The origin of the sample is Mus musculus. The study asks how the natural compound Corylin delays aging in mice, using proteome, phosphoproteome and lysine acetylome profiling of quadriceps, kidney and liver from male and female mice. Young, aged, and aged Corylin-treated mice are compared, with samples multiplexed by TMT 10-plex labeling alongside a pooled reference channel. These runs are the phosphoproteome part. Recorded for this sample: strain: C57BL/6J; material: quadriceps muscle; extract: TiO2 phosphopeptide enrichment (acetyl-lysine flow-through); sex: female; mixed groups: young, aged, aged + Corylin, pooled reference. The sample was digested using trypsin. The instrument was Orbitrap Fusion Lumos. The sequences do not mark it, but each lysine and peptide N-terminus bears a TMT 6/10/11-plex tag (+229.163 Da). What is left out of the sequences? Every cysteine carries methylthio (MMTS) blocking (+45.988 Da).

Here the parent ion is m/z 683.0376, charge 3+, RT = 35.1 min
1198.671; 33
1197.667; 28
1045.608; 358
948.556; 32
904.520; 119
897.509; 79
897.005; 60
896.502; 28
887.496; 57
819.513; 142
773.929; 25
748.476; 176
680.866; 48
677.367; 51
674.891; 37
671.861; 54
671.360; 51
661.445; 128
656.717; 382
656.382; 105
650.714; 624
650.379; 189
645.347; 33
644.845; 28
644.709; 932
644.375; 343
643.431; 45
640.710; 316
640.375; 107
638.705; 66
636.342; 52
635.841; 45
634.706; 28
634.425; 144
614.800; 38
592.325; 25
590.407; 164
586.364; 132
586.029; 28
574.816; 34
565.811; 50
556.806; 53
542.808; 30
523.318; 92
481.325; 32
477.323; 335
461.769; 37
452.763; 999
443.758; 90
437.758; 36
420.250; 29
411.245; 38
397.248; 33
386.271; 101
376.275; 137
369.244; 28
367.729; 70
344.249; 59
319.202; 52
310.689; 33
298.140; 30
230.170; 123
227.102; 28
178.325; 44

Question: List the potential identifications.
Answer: RPGPPST(+79.97)PEASAITK - probable, 95%

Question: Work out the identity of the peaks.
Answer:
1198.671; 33 [?]
1197.667; 28 [?]
1045.608; 358 [y(8)]
948.556; 32 [y(7)]
904.520; 119 [b(7)-H3PO4]
897.509; 79 [?]
897.005; 60 [?]
896.502; 28 [?]
887.496; 57 [?]
819.513; 142 [y(6)]
773.929; 25 [?]
748.476; 176 [y(5)]
680.866; 48 [?]
677.367; 51 [precursor-NH3^3+]
674.891; 37 [?]
671.861; 54 [?]
671.360; 51 [?]
661.445; 128 [y(4)]
656.717; 382 [?]
656.382; 105 [?]
650.714; 624 [?]
650.379; 189 [precursor-H3PO4^3+]
645.347; 33 [b(11)-H3PO4^2+ M+1]
644.845; 28 [b(11)-H3PO4^2+]
644.709; 932 [?]
644.375; 343 [?]
643.431; 45 [y(4)-H2O]
640.710; 316 [?]
640.375; 107 [?]
638.705; 66 [?]
636.342; 52 [?]
635.841; 45 [?]
634.706; 28 [?]
634.425; 144 [?]
614.800; 38 [b(9)^2+]
592.325; 25 [?]
590.407; 164 [y(3)]
586.364; 132 [?]
586.029; 28 [?]
574.816; 34 [?]
565.811; 50 [b(9)-H3PO4^2+]
556.806; 53 [?]
542.808; 30 [?]
523.318; 92 [?]
481.325; 32 [?]
477.323; 335 [y(2)]
461.769; 37 [?]
452.763; 999 [b(7)-H3PO4^2+]
443.758; 90 [?]
437.758; 36 [?]
420.250; 29 [?]
411.245; 38 [b(6)^2+]
397.248; 33 [?]
386.271; 101 [b(1)]
376.275; 137 [y(1)]
369.244; 28 [?]
367.729; 70 [b(5)^2+]
344.249; 59 [?]
319.202; 52 [b(4)^2+]
310.689; 33 [b(4)-NH3^2+]
298.140; 30 [internal PEA]
230.170; 123 [whole tag]
227.102; 28 [internal PE]
178.325; 44 [?]